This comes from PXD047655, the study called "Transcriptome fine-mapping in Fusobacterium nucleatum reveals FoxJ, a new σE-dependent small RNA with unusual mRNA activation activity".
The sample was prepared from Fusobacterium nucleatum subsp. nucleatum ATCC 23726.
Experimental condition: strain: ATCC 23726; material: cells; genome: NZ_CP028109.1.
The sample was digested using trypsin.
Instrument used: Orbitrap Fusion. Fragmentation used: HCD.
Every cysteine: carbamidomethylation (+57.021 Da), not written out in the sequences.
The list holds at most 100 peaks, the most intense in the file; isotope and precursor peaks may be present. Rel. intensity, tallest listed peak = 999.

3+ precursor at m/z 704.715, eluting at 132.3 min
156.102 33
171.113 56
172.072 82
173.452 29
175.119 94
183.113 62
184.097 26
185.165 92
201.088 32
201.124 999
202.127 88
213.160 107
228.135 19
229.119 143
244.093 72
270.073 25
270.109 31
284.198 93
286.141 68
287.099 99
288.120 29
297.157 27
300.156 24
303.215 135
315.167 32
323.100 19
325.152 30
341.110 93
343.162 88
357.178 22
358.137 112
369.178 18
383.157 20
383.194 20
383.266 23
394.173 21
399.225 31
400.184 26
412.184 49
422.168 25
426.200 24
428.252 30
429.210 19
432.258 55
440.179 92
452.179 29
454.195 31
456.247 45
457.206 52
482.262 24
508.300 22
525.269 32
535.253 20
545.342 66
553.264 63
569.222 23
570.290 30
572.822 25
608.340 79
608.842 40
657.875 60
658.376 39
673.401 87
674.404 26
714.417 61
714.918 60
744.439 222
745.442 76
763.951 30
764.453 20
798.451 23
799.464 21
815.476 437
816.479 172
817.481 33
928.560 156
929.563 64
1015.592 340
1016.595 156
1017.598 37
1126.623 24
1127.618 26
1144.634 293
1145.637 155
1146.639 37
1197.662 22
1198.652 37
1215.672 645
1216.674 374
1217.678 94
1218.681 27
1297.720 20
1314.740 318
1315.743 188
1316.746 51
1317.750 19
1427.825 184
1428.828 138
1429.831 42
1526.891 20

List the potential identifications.
- DLNGDAVLVAESIAAQIEKR: 0.99

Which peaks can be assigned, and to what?
int(AV): 171.113
int(NG): 172.072
y1: 175.119
int(VL-CO): 185.165
int(AE): 201.088
a2: 201.124
a2+i: 202.127
int(VL): 213.160
int(LN): 228.135
b2: 229.119
int(GDA): 244.093
int(AES-H2O): 270.109
int(AVL): 284.198
int(DAV): 286.141
int(NGD): 287.099
int(AES): 288.120
int(VAE): 300.156
y2: 303.215
a3: 315.167
b3-H2O: 325.152
b3: 343.162
int(NGDA): 358.137
b4-NH3: 383.157
int(AVLV): 383.266
int(DAVL): 399.225
b4: 400.184
y3: 432.258
y9(2+): 508.300
y4: 545.342
b6-NH3: 569.222
y10(2+): 572.822
y11(2+): 608.340
y11(2+)+i: 608.842
y12(2+): 657.875
y12(2+)+i: 658.376
y5: 673.401
y5+i: 674.404
y13(2+): 714.417
y13(2+)+i: 714.918
y6: 744.439
y6+i: 745.442
y14(2+): 763.951
y14(2+)+i: 764.453
y7-NH3: 798.451
y7: 815.476
y7+i: 816.479
y7+2i: 817.481
y8: 928.560
y8+i: 929.563
y9: 1015.592
y9+i: 1016.595
y9+2i: 1017.598
y10-H2O: 1126.623
y10-NH3: 1127.618
y10: 1144.634
y10+i: 1145.637
y10+2i: 1146.639
y11-H2O: 1197.662
y11-NH3: 1198.652
y11: 1215.672
y11+i: 1216.674
y11+2i: 1217.678
y11+3i: 1218.681
y12-NH3: 1297.720
y12: 1314.740
y12+i: 1315.743
y12+2i: 1316.746
y12+3i: 1317.750
y13: 1427.825
y13+i: 1428.828
y13+2i: 1429.831
y14: 1526.891

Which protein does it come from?
Small ribosomal subunit protein uS3 (rpsC, Q8RIG1), residues 109 to 128.

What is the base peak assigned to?
The peak at m/z 201.124 is a2: the first 2 residues (DL), charge 1+, minus CO.

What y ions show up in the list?
y1, y2, y3, y4, y5, y6, y7, y8, y9, y10, y11, y12, y13 and y14.

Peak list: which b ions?
b2, b3 and b4.